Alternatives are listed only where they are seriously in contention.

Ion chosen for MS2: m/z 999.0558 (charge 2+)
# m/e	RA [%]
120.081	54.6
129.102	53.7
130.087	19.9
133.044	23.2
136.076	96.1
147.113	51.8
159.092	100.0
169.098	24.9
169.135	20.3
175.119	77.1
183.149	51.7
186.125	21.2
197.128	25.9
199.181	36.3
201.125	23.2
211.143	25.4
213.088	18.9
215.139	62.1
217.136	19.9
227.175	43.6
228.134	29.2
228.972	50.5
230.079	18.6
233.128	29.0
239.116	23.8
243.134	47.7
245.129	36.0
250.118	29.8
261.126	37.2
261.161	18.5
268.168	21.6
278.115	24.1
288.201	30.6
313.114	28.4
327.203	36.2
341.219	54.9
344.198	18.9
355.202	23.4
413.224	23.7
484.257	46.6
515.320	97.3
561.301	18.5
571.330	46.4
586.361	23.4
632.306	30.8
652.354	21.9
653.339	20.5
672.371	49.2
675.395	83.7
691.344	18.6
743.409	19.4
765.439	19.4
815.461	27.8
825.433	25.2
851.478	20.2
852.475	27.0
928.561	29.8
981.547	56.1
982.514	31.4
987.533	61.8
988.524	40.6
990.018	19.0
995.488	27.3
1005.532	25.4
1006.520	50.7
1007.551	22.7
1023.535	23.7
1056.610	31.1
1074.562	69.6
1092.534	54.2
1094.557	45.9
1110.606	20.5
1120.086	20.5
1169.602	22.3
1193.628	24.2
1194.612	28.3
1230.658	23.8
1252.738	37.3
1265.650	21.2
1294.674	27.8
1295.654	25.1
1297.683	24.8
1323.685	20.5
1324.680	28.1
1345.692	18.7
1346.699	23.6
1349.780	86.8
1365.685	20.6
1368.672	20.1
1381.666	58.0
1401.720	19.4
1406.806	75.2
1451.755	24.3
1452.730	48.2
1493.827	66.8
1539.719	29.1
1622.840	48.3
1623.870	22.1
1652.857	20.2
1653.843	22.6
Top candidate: LLNYSGPPVQLNAVEGVVK
Confidence: 0.99
Modified residues: none | Molecular formula: C91H149N23O27 | Calculated monoisotopic mass: 1996.0993 Da | Precursor error: -1.1 ppm | Intensity explained: 23% | Cleavages seen: 11 of 18 | Measured neutral mass: 1996.097 Da | Residues the ladder does not order: P8-V9, N12-G16
Marked peaks: 136.076 -> immonium Y, 1349.780 -> y13, 675.395 -> y13^2, 1406.806 -> y14, 1493.827 -> y15, 341.219 -> b3, 129.102 -> y1-H2O, 147.113 -> y1, 227.175 -> b2, 1252.738 -> y12, 199.181 -> a2, 1056.610 -> y10, 928.561 -> y9, 815.461 -> y8, 1652.857 -> b16, 130.087 -> y1-NH3

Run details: Experimental condition: organism: Metallosphaera javensis and Candidatus Micrarchaeota ARM-1; material: whole cells; treatment: co-culture with symbiont ARM-1. Proteolysis was carried out with trypsin. Spectra were acquired by HCD fragmentation; the instrument was Orbitrap Exploris 480.